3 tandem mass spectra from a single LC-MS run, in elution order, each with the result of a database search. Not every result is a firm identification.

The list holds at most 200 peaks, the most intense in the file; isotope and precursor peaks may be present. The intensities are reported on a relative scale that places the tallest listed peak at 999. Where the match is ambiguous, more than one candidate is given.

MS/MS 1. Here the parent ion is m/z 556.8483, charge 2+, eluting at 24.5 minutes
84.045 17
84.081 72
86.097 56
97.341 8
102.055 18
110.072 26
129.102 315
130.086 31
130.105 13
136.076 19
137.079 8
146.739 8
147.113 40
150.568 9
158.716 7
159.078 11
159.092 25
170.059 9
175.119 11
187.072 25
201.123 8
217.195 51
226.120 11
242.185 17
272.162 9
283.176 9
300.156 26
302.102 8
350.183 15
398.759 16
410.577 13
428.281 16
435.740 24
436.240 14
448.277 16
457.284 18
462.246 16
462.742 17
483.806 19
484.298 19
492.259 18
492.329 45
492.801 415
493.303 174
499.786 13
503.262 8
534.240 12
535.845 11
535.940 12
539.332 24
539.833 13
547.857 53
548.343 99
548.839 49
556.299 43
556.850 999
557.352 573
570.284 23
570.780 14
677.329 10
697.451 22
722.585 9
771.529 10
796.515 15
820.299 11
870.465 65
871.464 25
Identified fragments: none made
Best hit: none found

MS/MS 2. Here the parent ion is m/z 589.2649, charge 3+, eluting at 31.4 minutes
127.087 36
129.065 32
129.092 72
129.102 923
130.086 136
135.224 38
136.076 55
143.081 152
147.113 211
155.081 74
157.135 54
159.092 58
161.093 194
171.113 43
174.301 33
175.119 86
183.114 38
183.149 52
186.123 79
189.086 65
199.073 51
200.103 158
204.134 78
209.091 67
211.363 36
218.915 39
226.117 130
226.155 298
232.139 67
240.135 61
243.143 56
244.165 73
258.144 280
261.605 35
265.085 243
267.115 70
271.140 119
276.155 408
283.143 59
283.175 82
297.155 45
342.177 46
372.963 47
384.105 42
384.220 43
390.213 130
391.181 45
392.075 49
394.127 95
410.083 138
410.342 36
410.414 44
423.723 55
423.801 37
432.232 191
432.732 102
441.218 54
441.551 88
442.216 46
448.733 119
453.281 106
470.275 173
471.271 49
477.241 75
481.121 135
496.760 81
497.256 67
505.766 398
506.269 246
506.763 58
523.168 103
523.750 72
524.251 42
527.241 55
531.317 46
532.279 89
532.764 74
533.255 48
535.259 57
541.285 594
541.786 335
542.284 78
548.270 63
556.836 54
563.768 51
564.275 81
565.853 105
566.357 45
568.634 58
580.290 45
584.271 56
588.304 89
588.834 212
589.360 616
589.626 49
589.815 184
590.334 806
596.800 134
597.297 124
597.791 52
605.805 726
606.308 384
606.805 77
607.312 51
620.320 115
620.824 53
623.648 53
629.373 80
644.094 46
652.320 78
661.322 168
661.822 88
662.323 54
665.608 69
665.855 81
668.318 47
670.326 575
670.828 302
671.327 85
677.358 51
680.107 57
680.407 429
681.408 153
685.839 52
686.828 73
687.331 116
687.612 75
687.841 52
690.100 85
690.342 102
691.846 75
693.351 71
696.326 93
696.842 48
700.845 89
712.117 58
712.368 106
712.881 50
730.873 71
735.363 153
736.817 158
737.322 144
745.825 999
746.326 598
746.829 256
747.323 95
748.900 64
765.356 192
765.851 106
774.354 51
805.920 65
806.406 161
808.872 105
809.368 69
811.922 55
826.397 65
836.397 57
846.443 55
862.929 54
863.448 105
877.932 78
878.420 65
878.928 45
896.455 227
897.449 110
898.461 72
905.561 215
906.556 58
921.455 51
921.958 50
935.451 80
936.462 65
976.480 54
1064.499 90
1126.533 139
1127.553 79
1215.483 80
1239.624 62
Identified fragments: 129.10 y(1)-H2O, 130.09 y(1)-NH3, 147.11 y(1), 240.14 b(2)-H2O, 258.14 b(2), 276.16 y(2), 391.18 y(3), 736.82 b(12)-H2O 2+, 737.32 b(12)-H2O 2+ M+1, 745.83 b(12) 2+, 746.33 b(12) 2+ M+1, 746.83 b(12) 2+ M+2
Best hit: KEKEQDEEEMVDEK - 30%

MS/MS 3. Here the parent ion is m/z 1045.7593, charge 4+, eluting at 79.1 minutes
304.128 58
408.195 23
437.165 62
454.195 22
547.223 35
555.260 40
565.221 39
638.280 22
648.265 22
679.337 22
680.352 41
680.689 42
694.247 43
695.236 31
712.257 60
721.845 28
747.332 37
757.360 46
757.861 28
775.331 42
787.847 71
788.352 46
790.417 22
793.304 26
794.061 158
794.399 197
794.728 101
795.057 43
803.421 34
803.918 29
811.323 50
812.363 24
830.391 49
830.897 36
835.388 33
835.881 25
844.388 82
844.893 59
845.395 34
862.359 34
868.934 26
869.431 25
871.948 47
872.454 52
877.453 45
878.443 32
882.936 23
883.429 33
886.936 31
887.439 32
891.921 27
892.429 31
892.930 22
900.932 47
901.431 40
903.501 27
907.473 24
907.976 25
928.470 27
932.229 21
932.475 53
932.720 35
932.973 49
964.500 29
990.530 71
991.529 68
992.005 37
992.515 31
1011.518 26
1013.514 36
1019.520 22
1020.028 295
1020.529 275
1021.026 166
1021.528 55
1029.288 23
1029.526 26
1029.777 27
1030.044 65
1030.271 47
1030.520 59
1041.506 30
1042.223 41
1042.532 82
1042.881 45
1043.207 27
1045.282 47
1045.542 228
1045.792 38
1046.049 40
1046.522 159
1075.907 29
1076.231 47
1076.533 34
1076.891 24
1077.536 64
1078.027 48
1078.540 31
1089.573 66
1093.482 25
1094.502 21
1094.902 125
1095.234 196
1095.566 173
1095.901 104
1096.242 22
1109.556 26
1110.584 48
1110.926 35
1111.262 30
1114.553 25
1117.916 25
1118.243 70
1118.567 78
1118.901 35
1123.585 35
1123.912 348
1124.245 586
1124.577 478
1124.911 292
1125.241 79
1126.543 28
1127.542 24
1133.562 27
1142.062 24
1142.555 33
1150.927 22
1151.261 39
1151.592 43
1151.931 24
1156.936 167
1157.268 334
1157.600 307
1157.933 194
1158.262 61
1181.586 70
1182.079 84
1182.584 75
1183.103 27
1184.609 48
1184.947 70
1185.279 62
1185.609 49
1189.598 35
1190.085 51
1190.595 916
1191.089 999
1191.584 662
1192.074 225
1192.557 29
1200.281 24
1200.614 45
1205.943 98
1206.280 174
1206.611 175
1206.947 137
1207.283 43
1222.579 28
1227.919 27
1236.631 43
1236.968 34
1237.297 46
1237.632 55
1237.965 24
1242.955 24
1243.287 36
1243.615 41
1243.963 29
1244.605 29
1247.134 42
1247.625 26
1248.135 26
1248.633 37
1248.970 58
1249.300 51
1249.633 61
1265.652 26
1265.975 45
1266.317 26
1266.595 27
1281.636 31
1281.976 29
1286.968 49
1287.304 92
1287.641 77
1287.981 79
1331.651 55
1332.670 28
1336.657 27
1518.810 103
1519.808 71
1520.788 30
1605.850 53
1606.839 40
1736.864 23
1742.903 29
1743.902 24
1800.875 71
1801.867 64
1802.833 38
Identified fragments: 304.13 b(3)-H2O, 408.20 y(4), 437.17 b(4), 547.22 b(5)-H2O, 555.26 y(5), 565.22 b(5), 648.27 b(6)-CH4SO, 680.35 y(19) 3+, 680.69 y(19) 3+ M+1, 694.25 b(6)-H2O, 695.24 b(6)-NH3, 712.26 b(6), 747.33 b(7)-CH4SO, 787.85 b(14) 2+, 788.35 b(14) 2+ M+1, 793.30 b(7)-H2O, 794.06 y(22) 3+, 794.40 y(22) 3+ M+1, 794.73 y(22) 3+ M+2, 795.06 y(22) 3+ M+3, 803.42 y(14) 2+, 803.92 y(14) 2+ M+1, 811.32 b(7), 835.39 b(15)-H2O 2+, 844.39 b(15) 2+, 844.89 b(15) 2+ M+1, 845.40 b(15) 2+ M+2, 871.95 y(15) 2+, 872.45 y(15) 2+ M+1, 891.92 b(16)-H2O 2+, 892.43 b(16)-H2O 2+ M+1, 892.93 b(16)-H2O 2+ M+2, 900.93 b(16) 2+, 901.43 b(16) 2+ M+1, 907.47 y(16) 2+, 907.98 y(16) 2+ M+1, 1011.52 y(19)-NH3 2+, 1020.03 y(19) 2+, 1020.53 y(19) 2+ M+1, 1021.03 y(19) 2+ M+2, 1021.53 y(19) 2+ M+3, 1041.51 prec-NH3 4+, 1042.22 y(28) 3+, 1075.91 y(29) 3+, 1077.54 y(20) 2+, 1094.90 y(30) 3+, 1095.23 y(30) 3+ M+1, 1095.57 y(30) 3+ M+2, 1095.90 y(30) 3+ M+3, 1123.91 y(31) 3+, 1124.25 y(31) 3+ M+1, 1124.58 y(31) 3+ M+2, 1124.91 y(31) 3+ M+3, 1133.56 y(21)-NH3 2+, 1142.06 y(21) 2+, 1142.56 y(21) 2+ M+1, 1156.94 y(32) 3+, 1157.27 y(32) 3+ M+1, 1157.60 y(32) 3+ M+2, 1157.93 y(32) 3+ M+3, 1181.59 y(22)-H2O 2+, 1182.08 y(22)-H2O 2+ M+1, 1182.58 y(22)-H2O 2+ M+2, 1190.60 y(22) 2+, 1191.09 y(22) 2+ M+1, 1191.58 y(22) 2+ M+2, 1205.94 y(33) 3+, 1206.28 y(33) 3+ M+1, 1206.61 y(33) 3+ M+2, 1206.95 y(33) 3+ M+3, 1247.13 y(23) 2+, 1247.63 y(23) 2+ M+1, 1248.14 y(23) 2+ M+2, 1248.63 y(23) 2+ M+3, 1286.97 y(35) 3+, 1287.30 y(35) 3+ M+1, 1287.64 y(35) 3+ M+2, 1287.98 y(35) 3+ M+3, 1518.81 y(13), 1519.81 y(13) M+1, 1605.85 y(14), 1736.86 b(16)-CH4SO, 1742.90 y(15), 1743.90 y(15) M+1, 1800.88 b(16), 1801.87 b(16) M+1
Best hit: SSFDQM[Oxidation]VSGTSFQRLIPEDGPAAHSPEQVQRLIFCTGK - 99%
Formula: C181H283N51O59S2

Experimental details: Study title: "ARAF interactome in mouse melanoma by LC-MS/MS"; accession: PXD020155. The specimen is from Mus musculus. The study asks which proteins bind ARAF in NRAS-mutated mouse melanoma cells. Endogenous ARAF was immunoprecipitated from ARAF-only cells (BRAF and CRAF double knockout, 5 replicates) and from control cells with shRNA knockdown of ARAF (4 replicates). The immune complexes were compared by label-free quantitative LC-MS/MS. The sample: strain: NRAS-mutated mouse melanoma cells; material: cultured melanoma cells; medium: HAM F-12 with 10% fetal bovine serum; extract: anti-ARAF immunoprecipitation, on-bead tryptic digest. Protease: trypsin. Tandem mass spectra were obtained on Q Exactive HF-X by means of HCD fragmentation.